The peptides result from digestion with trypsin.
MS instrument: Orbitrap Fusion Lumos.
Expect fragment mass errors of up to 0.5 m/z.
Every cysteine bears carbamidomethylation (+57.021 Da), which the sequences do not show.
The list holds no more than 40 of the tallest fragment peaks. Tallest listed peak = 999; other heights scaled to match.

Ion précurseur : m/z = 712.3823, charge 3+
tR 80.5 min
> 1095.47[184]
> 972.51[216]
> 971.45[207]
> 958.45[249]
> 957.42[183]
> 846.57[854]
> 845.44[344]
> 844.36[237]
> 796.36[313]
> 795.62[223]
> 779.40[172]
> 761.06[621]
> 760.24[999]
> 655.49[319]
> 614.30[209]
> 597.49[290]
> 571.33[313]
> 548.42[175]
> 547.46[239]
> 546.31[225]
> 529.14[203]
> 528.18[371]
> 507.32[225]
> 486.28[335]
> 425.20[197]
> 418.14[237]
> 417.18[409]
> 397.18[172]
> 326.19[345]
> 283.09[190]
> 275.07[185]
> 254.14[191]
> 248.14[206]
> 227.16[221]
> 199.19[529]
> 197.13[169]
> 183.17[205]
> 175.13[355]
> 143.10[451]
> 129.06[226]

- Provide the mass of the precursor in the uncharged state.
  Neutral mass = 3 × (m/z − 1.00728) = 2134.125 Da.

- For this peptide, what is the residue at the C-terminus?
  Arginine [R].

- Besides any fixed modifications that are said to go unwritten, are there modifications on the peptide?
  Yes. To report: cyclisation to pyroglutamate on the N-terminus.

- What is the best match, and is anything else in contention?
  [Gln->pyro-Glu]-QYGITAPIDVHLMVKPVDR (prob. 99%)

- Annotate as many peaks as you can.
  y1 175.13 | y4 486.28 | y5 614.30 | y7 844.36 | y8 957.42 | y10(2+) 597.49 | y13(2+) 760.24 | y13(3+) 507.32 | y14(2+) 795.62 | b2 275.07 | b5 546.31 | b5-H2O 528.18

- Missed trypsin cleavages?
  None were missed.

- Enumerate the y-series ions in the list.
  y1, y4, y5, y7, y8, y10, y13 and y14.